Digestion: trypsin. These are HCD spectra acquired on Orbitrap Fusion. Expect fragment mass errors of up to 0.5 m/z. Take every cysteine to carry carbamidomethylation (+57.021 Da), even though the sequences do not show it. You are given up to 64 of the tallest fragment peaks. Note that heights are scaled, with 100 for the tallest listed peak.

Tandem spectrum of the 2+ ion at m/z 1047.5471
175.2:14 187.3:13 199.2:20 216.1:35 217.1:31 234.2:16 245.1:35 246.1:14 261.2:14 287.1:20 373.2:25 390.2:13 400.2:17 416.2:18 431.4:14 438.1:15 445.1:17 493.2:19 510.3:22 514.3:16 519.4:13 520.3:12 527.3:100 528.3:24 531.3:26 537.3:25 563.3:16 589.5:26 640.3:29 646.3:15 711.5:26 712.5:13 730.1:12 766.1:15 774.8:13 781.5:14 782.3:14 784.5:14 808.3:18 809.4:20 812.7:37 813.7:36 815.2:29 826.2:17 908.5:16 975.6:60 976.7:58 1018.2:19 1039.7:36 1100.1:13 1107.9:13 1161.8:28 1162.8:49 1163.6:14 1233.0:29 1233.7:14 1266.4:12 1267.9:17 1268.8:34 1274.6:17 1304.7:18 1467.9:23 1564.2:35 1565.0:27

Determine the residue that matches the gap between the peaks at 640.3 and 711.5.
The two peaks differ by 71.2; this matches alanine (A), residue mass 71.0.

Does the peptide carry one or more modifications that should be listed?
No, none to report.

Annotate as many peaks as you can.
175.2	y1
527.3	y5
640.3	y6
711.5	y7
812.7	y8
975.6	y9
1161.8	y10
1564.2	y14
245.1	b2
531.3	b5
510.3	y5-NH3
514.3	b5-NH3
528.3	y5 M+1
712.5	y7 M+1

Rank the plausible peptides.
MIANTPYAAWYTALPAALR
Confidence in the match: 99%

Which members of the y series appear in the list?
y1, y5, y6, y7, y8, y9, y10 and y14.

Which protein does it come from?
Uncharacterized protein (BK022_06050, A0A1S1P9U6), residues 90 to 108.

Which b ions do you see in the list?
b2 and b5.

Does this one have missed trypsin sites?
The peptide contains none.